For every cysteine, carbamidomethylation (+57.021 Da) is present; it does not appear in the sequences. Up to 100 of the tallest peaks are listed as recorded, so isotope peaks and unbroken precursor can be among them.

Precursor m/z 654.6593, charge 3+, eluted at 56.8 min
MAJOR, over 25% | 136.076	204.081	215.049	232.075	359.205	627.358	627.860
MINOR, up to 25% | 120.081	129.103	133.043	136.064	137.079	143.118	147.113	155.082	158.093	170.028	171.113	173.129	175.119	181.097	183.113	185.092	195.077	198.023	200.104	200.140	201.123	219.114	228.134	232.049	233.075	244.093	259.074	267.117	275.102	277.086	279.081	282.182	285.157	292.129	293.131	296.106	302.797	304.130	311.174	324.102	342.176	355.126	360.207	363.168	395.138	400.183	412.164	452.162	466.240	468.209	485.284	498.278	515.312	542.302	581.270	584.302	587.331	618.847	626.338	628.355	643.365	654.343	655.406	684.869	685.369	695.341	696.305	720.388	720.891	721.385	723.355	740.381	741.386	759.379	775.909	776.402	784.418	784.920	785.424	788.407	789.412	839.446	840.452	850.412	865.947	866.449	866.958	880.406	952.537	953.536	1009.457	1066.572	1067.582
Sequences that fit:
1) ACYQADGLNLVNQRPSR (prob. 99%)
PTMs: only the fixed ones; Molecular formula: C81H132N28O27S; Precursor error: +1.2 ppm; Cleavages seen: 11 of 16; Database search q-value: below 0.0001; Protein's organism: Proteus mirabilis
Ions assigned:
136.08: imm. Y
232.08: b2
627.36: y11²⁺
359.21: y3
627.86: y11²⁺ 13C
204.08: a2
740.38: y6-NH3
175.12: y1
292.13: int(YQ)
296.11: int(CY-CO)
720.39: y13²⁺
720.89: y13²⁺ 13C
839.45: y7-NH3
741.39: y6-NH3 13C
866.45: y15²⁺ 13C
1066.57: y9-NH3
865.95: y15²⁺
684.87: y12²⁺
775.91: y14-NH3²⁺
285.16: int(GLN)
498.28: y4-NH3
452.16: int(CYQ)
137.08: imm. Y 13C
685.37: y12²⁺ 13C
784.92: y14²⁺ 13C
952.54: y8-NH3
360.21: y3 13C
626.34: y5-NH3
784.42: y14²⁺
244.09: int(ADG)
133.04: imm. C(cam)
395.14: b3
342.18: y3-NH3
228.13: int(LN)
840.45: y7-NH3 13C
143.12: int(GL-CO)
400.18: int(DGLN)
785.42: y14²⁺ 13C2
542.30: y9²⁺
1067.58: y9-NH3 13C
618.85: y11-NH3²⁺
158.09: y1-NH3
200.14: int(LN-CO)
363.17: int(YQA)
200.10: int(QA)
185.09: int(PS)
643.37: y5
515.31: y4
866.96: y15²⁺ 13C2
293.13: int(YQ) 13C
171.11: int(GL)
953.54: y8-NH3 13C
324.10: int(CY)
485.28: y8²⁺

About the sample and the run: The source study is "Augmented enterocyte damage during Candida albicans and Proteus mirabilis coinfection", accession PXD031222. Organisms in this study: Candida albicans and Proteus mirabilis HI4320. The sample was digested using trypsin. Acquisition was done on Q Exactive HF.